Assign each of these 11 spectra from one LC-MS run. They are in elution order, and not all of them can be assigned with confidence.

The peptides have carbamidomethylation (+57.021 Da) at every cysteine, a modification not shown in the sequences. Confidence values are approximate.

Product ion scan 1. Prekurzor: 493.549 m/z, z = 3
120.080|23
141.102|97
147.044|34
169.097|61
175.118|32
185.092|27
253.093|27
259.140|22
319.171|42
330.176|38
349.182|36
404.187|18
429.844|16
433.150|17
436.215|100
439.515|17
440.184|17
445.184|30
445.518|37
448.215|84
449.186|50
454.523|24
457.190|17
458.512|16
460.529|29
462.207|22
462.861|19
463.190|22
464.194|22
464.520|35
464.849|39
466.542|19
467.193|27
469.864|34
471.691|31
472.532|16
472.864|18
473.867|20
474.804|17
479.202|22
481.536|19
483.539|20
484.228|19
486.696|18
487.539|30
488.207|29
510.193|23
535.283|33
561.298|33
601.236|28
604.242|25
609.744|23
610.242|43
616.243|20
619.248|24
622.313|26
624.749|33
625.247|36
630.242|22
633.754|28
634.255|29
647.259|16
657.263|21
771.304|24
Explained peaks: y(4) (448.215) | y(3) (319.171) | y(5) (561.298) | y(1) (175.118) | b(2) (253.093) | b(7) (771.304) | b(5) (510.193) | Imm-F (120.080) | b(6) (657.263)
Candidates: {"DHGEAFNM(ox)LESGR": "99%"}
Modifications: oxidation on M8
Share of listed intensity explained: 16%
Bonds covered: 8 of 12
Measured neutral mass: 1477.625 Da
Stretches of unproven order: D1-H2, G3-A5, S11-G12

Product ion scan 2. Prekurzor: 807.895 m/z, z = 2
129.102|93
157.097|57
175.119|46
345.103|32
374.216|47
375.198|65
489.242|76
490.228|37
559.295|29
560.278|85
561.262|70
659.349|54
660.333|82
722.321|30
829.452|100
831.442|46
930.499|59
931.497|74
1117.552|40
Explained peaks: y(8) (829.452) | a(2) (129.102) | y(5) (560.278) | y(4) (489.242) | y(9) (930.499) | b(2) (157.097) | y(6) (659.349) | y(3) (374.216) | y(1) (175.119)
Candidates: {"GVGNGNDATGLVAN(deam)AQR": "75%", "GVGNGNDATGLVANAQ(deam)R": "25%"}
Measured neutral mass: 1613.775 Da

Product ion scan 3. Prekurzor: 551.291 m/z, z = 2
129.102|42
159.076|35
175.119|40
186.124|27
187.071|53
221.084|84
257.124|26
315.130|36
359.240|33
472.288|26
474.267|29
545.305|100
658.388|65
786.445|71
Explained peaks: y(5) (545.305) | y(7) (786.445) | y(6) (658.388) | b(2) (187.071) | y(1) (175.119) | b(3) (315.130) | a(2) (159.076) | y(3) (359.240) | y(4) (474.267) | internal-QQ (257.124)
Candidates: {"DAQQIADIAR picked at isotope +1": "99%"}
Modifications: none
Share of listed intensity explained: 73%
Bonds covered: 7 of 9
Measured neutral mass: 1100.567 Da (M+1 peak)
Stretches of unproven order: D1-A2, I8-A9

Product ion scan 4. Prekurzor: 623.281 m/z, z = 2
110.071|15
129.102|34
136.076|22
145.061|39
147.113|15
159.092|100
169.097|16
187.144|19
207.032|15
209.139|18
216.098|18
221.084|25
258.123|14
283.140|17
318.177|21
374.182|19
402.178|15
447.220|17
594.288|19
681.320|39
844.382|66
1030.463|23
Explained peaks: Imm-W (159.092) | y(7) (844.382) | b(2) (145.061) | y(6) (681.320) | y(1)-H2O (129.102) | y(8) (1030.463) | Imm-Y (136.076) | y(3) (318.177) | a(4) (374.182) | b(3) (216.098) | y(4) (447.220) | y(1) (147.113) | b(4) (402.178) | internal-AW (258.123)
Candidates: {"SGAWYAYQ(deam)GNK": "95%", "SGAWYAYQGN(deam)K": "5%"}
Modifications: deamidation on Q8
Share of listed intensity explained: 75%
Bonds covered: 7 of 10
Measured neutral mass: 1244.547 Da
Stretches of unproven order: S1-G2, A6-Y7, G9-N10

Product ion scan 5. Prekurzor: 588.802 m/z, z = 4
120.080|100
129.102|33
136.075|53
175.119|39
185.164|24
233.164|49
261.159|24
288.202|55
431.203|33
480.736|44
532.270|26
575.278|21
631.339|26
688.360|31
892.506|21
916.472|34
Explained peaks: Imm-F (120.080) | y(2) (288.202) | Imm-Y (136.075) | b(8)++ (480.736) | y(1) (175.119) | b(7)++ (431.203) | y(4) (532.270) | y(5) (631.339)
Candidates: {"FHHPENVVITTPANYVEDLR picked at isotope +1": "90%"}
Modifications: none
Share of listed intensity explained: 61%
Bonds covered: 6 of 19
Measured neutral mass: 2351.179 Da (M+1 peak)
Stretches of unproven order: F1-V7, I9-Y15, E17-D18

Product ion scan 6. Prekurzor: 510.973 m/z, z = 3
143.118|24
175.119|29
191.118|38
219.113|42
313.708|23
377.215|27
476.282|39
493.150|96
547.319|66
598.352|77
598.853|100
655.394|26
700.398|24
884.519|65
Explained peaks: y(5) (547.319) | b(8) (884.519) | y(4) (476.282) | y(1) (175.119) | y(3) (377.215) | b(6) (700.398)
Candidates: {"TRELISLAVAVTTR picked at isotope +1": "90%"}
Modifications: none
Share of listed intensity explained: 37%
Bonds covered: 6 of 13
Measured neutral mass: 1529.897 Da (M+1 peak)
Stretches of unproven order: T1-S6, L7-A8

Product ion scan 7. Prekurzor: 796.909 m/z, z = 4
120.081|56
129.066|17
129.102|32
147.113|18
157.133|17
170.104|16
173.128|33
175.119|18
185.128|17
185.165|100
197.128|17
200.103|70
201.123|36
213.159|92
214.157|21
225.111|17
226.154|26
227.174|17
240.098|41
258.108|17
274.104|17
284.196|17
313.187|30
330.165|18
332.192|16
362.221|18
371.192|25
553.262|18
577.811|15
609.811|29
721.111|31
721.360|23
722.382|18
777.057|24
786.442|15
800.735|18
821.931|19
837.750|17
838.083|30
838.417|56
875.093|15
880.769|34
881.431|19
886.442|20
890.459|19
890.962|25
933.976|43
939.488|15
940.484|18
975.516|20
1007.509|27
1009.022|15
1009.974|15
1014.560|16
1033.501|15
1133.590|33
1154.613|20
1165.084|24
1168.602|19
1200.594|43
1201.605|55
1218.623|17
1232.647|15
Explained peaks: a(2) (185.165) | b(2) (213.159) | Imm-F (120.081) | y(23)++ (1200.594) | y(18)++ (933.976) | y(12)++ (609.811) | y(19)++ (1007.509) | y(17)++ 13C (890.962) | internal-LEQ (371.192) | y(22)++ (1165.084) | y(22)+++ (777.057) | y(25)+++ (886.442) | y(12)-CH4SO (1154.613) | y(19)-CH4SO++ (975.516) | y(23)-CH4SO++ (1168.602) | y(16)++ (821.931) | y(17)++ (890.459) | y(23)+++ (800.735) | y(14)++ (722.382) | y(1) (175.119) | internal-ASD (274.104) | b(3) (284.196) | y(12) (1218.623) | y(8) (786.442) | y(12)-CH4SO++ (577.811)
Candidates: {"VLAQ(deam)LEQASDLFSHAQPKPM(ox)TSVDILGGGR picked at isotope +2": "50%", "VLAQLEQ(deam)ASDLFSHAQPKPM(ox)TSVDILGGGR picked at isotope +2": "30%", "VLAQLEQASDLFSHAQPKPM(ox)TSVDILGGGR picked at isotope +3": "10%"}
Measured neutral mass: 3183.607 Da (M+2 peak)

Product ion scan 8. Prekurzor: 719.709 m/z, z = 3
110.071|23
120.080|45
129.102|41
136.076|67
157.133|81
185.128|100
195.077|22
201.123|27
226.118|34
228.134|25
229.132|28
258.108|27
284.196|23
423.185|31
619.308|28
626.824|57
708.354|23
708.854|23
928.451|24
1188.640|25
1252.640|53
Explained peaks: b(2) (185.128) | a(2) (157.133) | Imm-Y (136.076) | y(10)++ (626.824) | y(10) (1252.640) | Imm-F (120.080) | y(1)-H2O (129.102) | internal-PQ (226.118) | internal-QE (258.108) | internal-SI (201.123) | y(10)-CH4SO (1188.640) | internal-VQ (228.134) | y(15)-NH3++ (928.451) | y(11)++ 13C (708.854) | y(11)++ (708.354) | b(3) (284.196)
Candidates: {"ALVQESIYPQFM(ox)EVVMKK picked at isotope +1": "40%", "ALVQESIYPQFMEVVM(ox)KK picked at isotope +1": "20%"}
Measured neutral mass: 2156.105 Da (M+1 peak)

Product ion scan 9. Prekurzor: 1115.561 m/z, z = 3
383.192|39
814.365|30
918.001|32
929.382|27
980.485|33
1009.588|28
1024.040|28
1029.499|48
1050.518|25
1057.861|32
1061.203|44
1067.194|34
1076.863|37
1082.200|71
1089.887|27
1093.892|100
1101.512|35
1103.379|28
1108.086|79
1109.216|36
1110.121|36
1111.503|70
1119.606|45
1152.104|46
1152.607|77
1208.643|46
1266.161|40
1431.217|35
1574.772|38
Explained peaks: parent-CH4SO+++ (1093.892) | y(20)++ (1108.086) | y(30)+++ (1082.200) | b(21)++ (1111.503) | b(4) (383.192) | parent-H2O+++ (1109.216) | y(16)++ (918.001) | y(9) (1009.588) | y(18)++ (1024.040) | b(9) (929.382)
Candidates: {"VPGETNTDDLSPAPDAWSRPDIPLHALAM(ox)LK picked at isotope +1": "90%"}
Modifications: oxidation on M29
Share of listed intensity explained: 41%
Bonds covered: 8 of 30
Measured neutral mass: 3343.661 Da (M+1 peak)
Stretches of unproven order: P2-E4, T5-D9, L10-S11, P12-A13, P14-D15, A16-D21, P23-K31

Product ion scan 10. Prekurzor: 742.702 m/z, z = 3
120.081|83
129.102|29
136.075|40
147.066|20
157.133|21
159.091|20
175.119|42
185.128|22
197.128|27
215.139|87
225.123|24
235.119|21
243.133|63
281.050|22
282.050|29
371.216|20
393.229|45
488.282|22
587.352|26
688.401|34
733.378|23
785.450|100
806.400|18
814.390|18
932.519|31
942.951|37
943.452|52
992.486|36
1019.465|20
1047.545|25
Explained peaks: y(7) (785.450) | a(2) (215.139) | Imm-F (120.081) | b(2) (243.133) | y(18)++ 13C (943.452) | y(7)++ (393.229) | y(1) (175.119) | y(18)++ (942.951) | y(19)++ (992.486) | y(6) (688.401) | y(8) (932.519) | y(5) (587.352) | y(9) (1047.545) | b(2)-H2O (225.123) | y(4) (488.282) | internal-AL (185.128) | internal-AL-CO (157.133) | b(10)-H2O (1019.465) | y(15)++ (806.400)
Candidates: {"ELVGTDATEVAADFPTVEALR with a sodium ion in place of a proton (+21.982 Da) (unlocalised)": "90%"}
Measured neutral mass: 2225.084 Da

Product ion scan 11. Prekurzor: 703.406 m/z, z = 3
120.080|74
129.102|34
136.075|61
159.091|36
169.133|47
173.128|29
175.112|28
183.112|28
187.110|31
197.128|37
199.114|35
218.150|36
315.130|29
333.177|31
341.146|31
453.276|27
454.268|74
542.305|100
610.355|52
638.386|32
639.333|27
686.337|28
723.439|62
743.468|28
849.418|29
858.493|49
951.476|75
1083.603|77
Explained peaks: y(10)++ (542.305) | y(10) (1083.603) | b(8) (723.439) | b(7) (610.355) | y(8) (858.493) | a(2) (169.133) | b(2) (197.128) | y(2) (218.150) | y(1)-H2O (129.102) | y(3) (333.177) | internal-PQD (341.146) | y(7) (743.468)
Candidates: {"VPVAGSVIVTTPQDLALLDAK picked at isotope +1": "90%"}
Modifications: none
Share of listed intensity explained: 48%
Bonds covered: 8 of 20
Measured neutral mass: 2107.196 Da (M+1 peak)
Stretches of unproven order: V1-P2, V3-V7, V9-T11, P12-Q13, L15-L18, A20-K21

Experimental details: Digestion enzyme: trypsin. Mass spectrometer: Orbitrap Astral.